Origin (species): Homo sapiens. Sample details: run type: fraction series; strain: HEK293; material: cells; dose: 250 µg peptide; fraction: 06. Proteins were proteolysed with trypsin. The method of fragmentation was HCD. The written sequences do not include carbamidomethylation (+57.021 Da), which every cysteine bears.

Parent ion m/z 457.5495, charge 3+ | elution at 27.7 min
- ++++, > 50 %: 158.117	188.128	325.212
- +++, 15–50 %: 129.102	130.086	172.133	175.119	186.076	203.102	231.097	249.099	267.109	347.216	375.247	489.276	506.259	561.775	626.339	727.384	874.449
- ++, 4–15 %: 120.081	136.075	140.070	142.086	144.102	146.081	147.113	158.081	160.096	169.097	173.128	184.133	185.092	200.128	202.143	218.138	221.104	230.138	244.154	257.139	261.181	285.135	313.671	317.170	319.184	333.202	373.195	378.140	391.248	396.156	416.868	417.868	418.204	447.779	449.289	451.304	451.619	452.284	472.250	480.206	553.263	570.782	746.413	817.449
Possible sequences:
  TQ[Deamidated]EHFTHNTVR - secure, 99%
Error: -7.9 ppm; Organism: Homo sapiens; Neutral mass: 1369.627 Da; Stretches of unproven order: T1-Q2, N8-V10
Annotation: y1 +R 175.119; y4 +NTV 489.276; y5 +H 626.339; y5^2+ 313.671; y6 +T 727.384; y7 +F 874.449; y8^2+ +H 506.259; y9^2+ +E 570.782; b2 +TQ[Deamidated] 231.097; b4^2+ +EH 249.099; y4-NH3 472.250; y9-H2O^2+ 561.775; a2 203.102; immonium F 120.081